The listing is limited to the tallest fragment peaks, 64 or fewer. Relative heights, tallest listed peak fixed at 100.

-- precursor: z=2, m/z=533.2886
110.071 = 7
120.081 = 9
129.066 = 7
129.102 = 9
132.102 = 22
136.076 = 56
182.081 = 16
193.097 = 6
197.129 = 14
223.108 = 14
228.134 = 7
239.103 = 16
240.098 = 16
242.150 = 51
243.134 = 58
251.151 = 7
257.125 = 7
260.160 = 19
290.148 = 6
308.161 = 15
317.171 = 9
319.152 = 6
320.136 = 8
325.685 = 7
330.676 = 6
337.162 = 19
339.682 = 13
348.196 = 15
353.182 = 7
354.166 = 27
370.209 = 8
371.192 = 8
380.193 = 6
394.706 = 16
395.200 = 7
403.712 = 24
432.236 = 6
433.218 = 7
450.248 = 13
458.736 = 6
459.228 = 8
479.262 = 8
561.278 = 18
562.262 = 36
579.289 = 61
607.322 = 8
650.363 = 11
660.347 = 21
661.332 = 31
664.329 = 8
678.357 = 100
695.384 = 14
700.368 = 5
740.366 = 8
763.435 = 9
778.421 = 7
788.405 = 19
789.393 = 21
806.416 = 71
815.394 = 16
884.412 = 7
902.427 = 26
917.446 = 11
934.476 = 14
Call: QAHLEVQQL 0.99
Mods: none
Theoretical neutral mass: 1064.5615 Da
Error: +1.1 ppm
Explained intensity: 69%
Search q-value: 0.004
Protein match: Outer dense fiber protein 2 (ODF2, Q5BJF6)
Location: 524-532
Order not shown by the fragments: Q1-H3
Peak assignments:
110.071 = 7 (H immonium)
120.081 = 9 (unknown)
129.066 = 7 (unknown)
129.102 = 9 (unknown)
132.102 = 22 (y1+)
136.076 = 56 (unknown)
182.081 = 16 (unknown)
193.097 = 6 (unknown)
197.129 = 14 (unknown)
223.108 = 14 (unknown)
228.134 = 7 (internal VQ)
239.103 = 16 (unknown)
240.098 = 16 (unknown)
242.150 = 51 (y2-H2O+)
243.134 = 58 (y2-NH3+)
251.151 = 7 (internal HL)
257.125 = 7 (internal QQ)
260.160 = 19 (y2+)
290.148 = 6 (b5++)
308.161 = 15 (unknown)
317.171 = 9 (unknown)
319.152 = 6 (b3-H2O+)
320.136 = 8 (b3-NH3+)
325.685 = 7 (unknown)
330.676 = 6 (b6-H2O++)
337.162 = 19 (b3+)
339.682 = 13 (b6++)
348.196 = 15 (unknown)
353.182 = 7 (unknown)
354.166 = 27 (unknown)
370.209 = 8 (y3-H2O+)
371.192 = 8 (y3-NH3+)
380.193 = 6 (internal HLE)
394.706 = 16 (b7-H2O++)
395.200 = 7 (b7-NH3++)
403.712 = 24 (b7++)
432.236 = 6 (b4-H2O+)
433.218 = 7 (b4-NH3+)
450.248 = 13 (b4+)
458.736 = 6 (b8-H2O++)
459.228 = 8 (b8-NH3++)
479.262 = 8 (internal HLEV)
561.278 = 18 (b5-H2O+)
562.262 = 36 (b5-NH3+)
579.289 = 61 (b5+)
607.322 = 8 (unknown)
650.363 = 11 (a6+)
660.347 = 21 (b6-H2O+)
661.332 = 31 (b6-NH3+)
664.329 = 8 (unknown)
678.357 = 100 (b6+)
695.384 = 14 (unknown)
700.368 = 5 (unknown)
740.366 = 8 (unknown)
763.435 = 9 (unknown)
778.421 = 7 (a7+)
788.405 = 19 (b7-H2O+)
789.393 = 21 (b7-NH3+)
806.416 = 71 (b7+)
815.394 = 16 (unknown)
884.412 = 7 (unknown)
902.427 = 26 (unknown)
917.446 = 11 (b8-NH3+)
934.476 = 14 (b8+)

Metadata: The origin of the sample is Homo sapiens. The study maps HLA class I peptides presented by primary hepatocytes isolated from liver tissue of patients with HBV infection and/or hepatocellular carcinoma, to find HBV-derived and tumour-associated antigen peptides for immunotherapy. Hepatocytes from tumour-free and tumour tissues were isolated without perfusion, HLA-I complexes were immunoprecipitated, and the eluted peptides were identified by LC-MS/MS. The sample: extract: HLA-I bound peptides (immunoprecipitation). Protease digestion: not performed. The spectra come from Orbitrap Fusion Lumos, and fragmentation was by HCD.